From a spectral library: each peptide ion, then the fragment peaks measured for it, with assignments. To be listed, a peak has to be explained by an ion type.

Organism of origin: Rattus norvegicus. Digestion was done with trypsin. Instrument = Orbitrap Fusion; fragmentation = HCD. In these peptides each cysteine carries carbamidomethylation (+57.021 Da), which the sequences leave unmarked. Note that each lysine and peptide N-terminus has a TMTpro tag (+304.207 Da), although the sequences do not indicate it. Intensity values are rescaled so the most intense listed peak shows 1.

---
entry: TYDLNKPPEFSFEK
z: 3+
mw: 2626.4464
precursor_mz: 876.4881
MZ: [305.214,1284.679,451.320,684.352,672.394,406.262,814.462,642.843,911.478,1187.629,580.362,961.531,797.435,833.967,727.431,720.920,1343.776,471.224,569.325,324.155]
RelativeIntensity: [1.000,0.765,0.662,0.573,0.495,0.304,0.284,0.258,0.238,0.208,0.187,0.182,0.159,0.150,0.140,0.119,0.099,0.082,0.079,0.077]
annotation: ["intact tag","y(8)","y(1)","b(3)","b(6)(2+)","b(1)","y(4)","y(8)(2+)","b(5)","y(7)","y(2)","y(5)","b(4)","b(9)(2+)","y(3)","b(7)(2+)","b(6)","internal PPEF","b(2)","internal PPE"]
ID confidence: 99%

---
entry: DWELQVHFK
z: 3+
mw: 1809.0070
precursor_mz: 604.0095
MZ: [735.363,598.388,451.320,976.505,848.447,735.447,368.227,420.241,606.320,305.214,1075.573,257.139,707.368,285.134,242.150,834.515,237.135,159.092,948.511,820.451,316.129,578.325,209.140,120.081,538.333,417.761,365.193,945.547,1047.577,384.203]
RelativeIntensity: [1.000,0.836,0.711,0.447,0.438,0.350,0.333,0.320,0.182,0.144,0.134,0.118,0.114,0.114,0.110,0.091,0.079,0.071,0.071,0.056,0.055,0.052,0.050,0.045,0.030,0.029,0.027,0.026,0.025,0.023]
annotation: ["b(3)","y(2)","y(1)","b(5)","b(4)","y(3)","y(3)(2+)","b(1)","b(2)","intact tag","b(6)","internal HF-CO","a(3)","internal HF","internal LQ","y(4)","internal VH","imm. W","a(5)","a(4)","internal WE","a(2)","internal VH-CO","imm. F","y(6)(2+)","y(4)(2+)","internal QVH","y(5)-NH3","a(6)","internal VHF"]
ID confidence: 99%

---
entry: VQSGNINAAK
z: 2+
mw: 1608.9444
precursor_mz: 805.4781
MZ: [451.319,305.214,404.282,690.409,376.287,522.356,790.437,707.436,593.393,532.341,1088.600,903.521,1017.565,1206.675,991.584,619.372,1078.616]
RelativeIntensity: [1.000,0.988,0.768,0.534,0.428,0.361,0.348,0.312,0.305,0.290,0.189,0.182,0.151,0.138,0.132,0.124,0.119]
annotation: ["y(1)","intact tag","b(1)","y(4)-NH3","a(1)","y(2)","b(5)","y(4)","y(3)","b(2)","b(8)","b(6)","b(7)","y(9)","y(7)","b(3)","y(8)"]
ID confidence: 99%

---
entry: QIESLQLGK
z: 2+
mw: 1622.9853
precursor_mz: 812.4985
MZ: [451.320,433.273,508.341,305.214,762.432,1003.574,675.399,875.516,621.425,546.357,749.484,1116.658,405.278,949.600,518.362,862.568,857.505,1173.682,847.518,1191.727,732.456,975.579,1078.642]
RelativeIntensity: [1.000,0.957,0.751,0.674,0.454,0.408,0.376,0.368,0.312,0.298,0.292,0.225,0.200,0.178,0.139,0.114,0.110,0.109,0.100,0.093,0.084,0.083,0.080]
annotation: ["y(1)","b(1)","y(2)","intact tag","b(4)","b(6)","b(3)","b(5)","y(3)","b(2)","y(4)","b(7)","a(1)","y(6)","a(2)","y(5)","b(5)-H2O","b(8)","a(5)","y(8)","y(4)-NH3","a(6)","y(7)"]
ID confidence: 99%

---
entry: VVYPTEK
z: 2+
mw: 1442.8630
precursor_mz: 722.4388
MZ: [404.283,503.351,778.462,451.319,305.214,376.288,666.414,580.362,941.525,638.419,475.356,681.409,1040.592,760.452,993.558,136.076,562.351]
RelativeIntensity: [1.000,0.737,0.593,0.509,0.478,0.424,0.348,0.134,0.131,0.114,0.068,0.054,0.051,0.039,0.034,0.032,0.032]
annotation: ["b(1)","b(2)","y(4)","y(1)","intact tag","a(1)","b(3)","y(2)","y(5)","a(3)","a(2)","y(3)","y(6)","y(4)-H2O","b(6)","imm. Y","y(2)-H2O"]
ID confidence: 99%

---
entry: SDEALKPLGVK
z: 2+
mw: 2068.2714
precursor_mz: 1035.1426
MZ: [817.546,451.320,305.214,1252.738,607.409,507.273,820.437,707.352,636.316,626.873,1249.847,550.388,1224.742,392.246,1618.969,679.359,782.009,625.429,1433.964,720.492,1563.011,792.441,717.490,731.939,1026.138]
RelativeIntensity: [1.000,0.630,0.598,0.554,0.306,0.254,0.251,0.242,0.178,0.166,0.122,0.109,0.102,0.098,0.078,0.065,0.065,0.063,0.060,0.059,0.054,0.053,0.051,0.047,0.045]
annotation: ["y(5)","y(1)","intact tag","b(6)","y(3)","b(2)","b(5)","b(4)","b(3)","b(6)(2+)","y(6)","y(2)","a(6)","b(1)","b(10)","a(4)","y(9)(2+)","y(6)(2+)","y(8)","y(4)","y(9)","a(5)","y(8)(2+)","b(8)(2+)","p-H2O(2+)"]
ID confidence: 99%